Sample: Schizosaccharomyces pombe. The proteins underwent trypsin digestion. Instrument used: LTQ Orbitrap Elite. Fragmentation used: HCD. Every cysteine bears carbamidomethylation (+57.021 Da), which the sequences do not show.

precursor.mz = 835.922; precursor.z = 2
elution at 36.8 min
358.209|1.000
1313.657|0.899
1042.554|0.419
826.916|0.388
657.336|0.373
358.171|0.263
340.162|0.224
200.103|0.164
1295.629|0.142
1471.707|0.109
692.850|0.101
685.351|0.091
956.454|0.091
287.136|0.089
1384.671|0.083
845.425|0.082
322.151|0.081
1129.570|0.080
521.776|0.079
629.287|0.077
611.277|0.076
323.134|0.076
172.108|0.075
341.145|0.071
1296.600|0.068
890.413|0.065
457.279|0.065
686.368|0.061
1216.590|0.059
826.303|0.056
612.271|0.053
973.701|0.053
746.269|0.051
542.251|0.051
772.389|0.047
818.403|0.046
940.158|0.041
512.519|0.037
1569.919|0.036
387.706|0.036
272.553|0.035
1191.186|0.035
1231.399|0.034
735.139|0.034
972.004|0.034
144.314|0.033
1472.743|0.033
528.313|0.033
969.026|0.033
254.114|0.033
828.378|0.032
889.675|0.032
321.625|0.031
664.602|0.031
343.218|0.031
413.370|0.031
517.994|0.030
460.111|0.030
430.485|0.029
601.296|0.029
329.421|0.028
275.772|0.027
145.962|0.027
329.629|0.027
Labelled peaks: 358.209 [y4], 457.279 [y5], 528.313 [y6], 1042.554 [y12], 521.776 [y12^2], 1129.570 [y13], 657.336 [y15^2], 692.850 [y16^2], 200.103 [b2], 287.136 [b3], 358.171 [b4], 542.251 [b6], 629.287 [b7], 1313.657 [b15], 340.162 [b4-H2O], 341.145 [b4-NH3], 611.277 [b7-H2O], 612.271 [b7-NH3], 1295.629 [b15-H2O], 1296.600 [b15-NH3], 172.108 [a2], 601.296 [a7], 826.916 [prec-H2O^2]
Best candidate: QASAPSSPGTTSAAVPGGK [probable]
Formula: C69H115N21O27; Matched intensity: 72%; Backbone bonds with an ion: 8 of 18; From protein: Meiotically up-regulated protein C8C9.04 (SPAC8C9.04, O14273); Position in protein: 517-535; Precursor neutral mass: 1669.829 Da; Residues whose order the peaks leave open: Q1-A2, P5-S6, P8-A13, P16-K19